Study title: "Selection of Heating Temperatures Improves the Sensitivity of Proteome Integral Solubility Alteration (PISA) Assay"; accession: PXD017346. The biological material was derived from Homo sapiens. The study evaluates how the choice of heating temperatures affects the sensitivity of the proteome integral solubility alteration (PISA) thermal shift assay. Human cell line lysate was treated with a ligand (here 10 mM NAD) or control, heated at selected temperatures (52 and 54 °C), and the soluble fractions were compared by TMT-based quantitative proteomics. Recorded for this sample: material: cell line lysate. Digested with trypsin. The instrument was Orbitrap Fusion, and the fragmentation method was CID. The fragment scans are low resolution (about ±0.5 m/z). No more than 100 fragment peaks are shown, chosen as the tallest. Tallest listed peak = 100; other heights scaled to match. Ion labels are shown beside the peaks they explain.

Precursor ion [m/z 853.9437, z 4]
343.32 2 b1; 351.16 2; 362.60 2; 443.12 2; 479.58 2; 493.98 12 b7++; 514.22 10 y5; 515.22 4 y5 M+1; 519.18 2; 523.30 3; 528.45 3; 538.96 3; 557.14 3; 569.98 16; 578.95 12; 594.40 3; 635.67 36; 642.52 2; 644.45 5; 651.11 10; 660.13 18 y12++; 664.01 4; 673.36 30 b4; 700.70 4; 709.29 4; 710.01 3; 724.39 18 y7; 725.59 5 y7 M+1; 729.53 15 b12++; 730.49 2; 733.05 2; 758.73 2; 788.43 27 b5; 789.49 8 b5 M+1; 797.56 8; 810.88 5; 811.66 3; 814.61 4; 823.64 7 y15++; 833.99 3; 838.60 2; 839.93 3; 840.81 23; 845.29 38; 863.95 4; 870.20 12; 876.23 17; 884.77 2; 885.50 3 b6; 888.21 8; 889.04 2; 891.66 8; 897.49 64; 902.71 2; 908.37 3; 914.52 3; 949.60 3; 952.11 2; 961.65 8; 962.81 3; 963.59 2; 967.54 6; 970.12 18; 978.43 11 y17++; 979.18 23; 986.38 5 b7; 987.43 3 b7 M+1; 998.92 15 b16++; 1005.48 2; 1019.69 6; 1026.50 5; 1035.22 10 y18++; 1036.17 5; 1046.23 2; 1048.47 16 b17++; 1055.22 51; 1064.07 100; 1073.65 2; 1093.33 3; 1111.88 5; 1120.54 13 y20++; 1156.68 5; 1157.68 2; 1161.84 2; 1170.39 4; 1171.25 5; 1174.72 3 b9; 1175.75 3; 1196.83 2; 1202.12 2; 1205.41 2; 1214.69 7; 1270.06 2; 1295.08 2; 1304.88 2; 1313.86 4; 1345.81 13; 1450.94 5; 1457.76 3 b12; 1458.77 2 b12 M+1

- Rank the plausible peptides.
  1. [TMT6plex]-IC[Carbamidomethyl]GLDPTSTLGIYFEVVNQHNTPIPQGGR (confident, 99%)

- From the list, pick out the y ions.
  y5, y7, y12, y15, y17, y18 and y20.

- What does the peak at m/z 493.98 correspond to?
  m/z 493.98 is assigned as b7++, that is, the first 7 residues (ICGLDPT), charge 2+.

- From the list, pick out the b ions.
  b1, b4, b5, b6, b7, b9, b12, b16 and b17.